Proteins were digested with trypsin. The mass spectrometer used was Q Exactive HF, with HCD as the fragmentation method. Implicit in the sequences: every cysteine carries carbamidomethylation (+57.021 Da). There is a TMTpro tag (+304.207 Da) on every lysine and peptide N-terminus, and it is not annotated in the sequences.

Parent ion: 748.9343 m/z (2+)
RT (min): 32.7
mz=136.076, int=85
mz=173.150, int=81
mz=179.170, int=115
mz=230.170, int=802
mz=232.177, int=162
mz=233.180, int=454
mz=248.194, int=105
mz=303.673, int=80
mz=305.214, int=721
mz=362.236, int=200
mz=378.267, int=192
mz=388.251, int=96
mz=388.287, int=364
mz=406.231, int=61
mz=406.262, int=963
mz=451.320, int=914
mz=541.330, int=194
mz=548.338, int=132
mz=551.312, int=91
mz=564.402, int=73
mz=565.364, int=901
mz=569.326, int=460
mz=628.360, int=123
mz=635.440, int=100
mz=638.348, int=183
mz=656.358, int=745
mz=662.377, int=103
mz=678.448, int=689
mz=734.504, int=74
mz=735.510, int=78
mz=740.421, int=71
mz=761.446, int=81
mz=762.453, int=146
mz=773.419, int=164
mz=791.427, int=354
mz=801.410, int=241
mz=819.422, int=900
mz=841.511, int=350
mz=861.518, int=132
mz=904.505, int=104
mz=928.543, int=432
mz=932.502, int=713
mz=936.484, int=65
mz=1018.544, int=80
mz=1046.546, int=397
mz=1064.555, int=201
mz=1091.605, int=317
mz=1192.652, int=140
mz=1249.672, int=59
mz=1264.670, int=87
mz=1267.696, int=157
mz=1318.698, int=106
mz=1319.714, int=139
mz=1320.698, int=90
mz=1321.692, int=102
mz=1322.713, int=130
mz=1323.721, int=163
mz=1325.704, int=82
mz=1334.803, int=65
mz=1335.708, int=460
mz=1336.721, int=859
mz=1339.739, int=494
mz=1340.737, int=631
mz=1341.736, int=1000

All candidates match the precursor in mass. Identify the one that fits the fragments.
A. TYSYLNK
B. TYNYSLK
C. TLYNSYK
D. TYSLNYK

Candidate A.

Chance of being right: 99%
Fragment annotation: 136.076 = Y immonium | 305.214 = tag ion | 378.267 = a1 | 406.262 = b1 | 451.320 = y1 | 541.330 = a2 | 548.338 = y2-NH3 | 551.312 = b2-H2O | 565.364 = y2 | 569.326 = b2 | 628.360 = a3 | 638.348 = b3-H2O | 656.358 = b3 | 678.448 = y3 | 740.421 = prec-NH3(2+) | 791.427 = a4 | 801.410 = b4-H2O | 819.422 = b4 | 841.511 = y4 | 904.505 = a5 | 928.543 = y5 | 932.502 = b5 | 1046.546 = b6 | 1091.605 = y6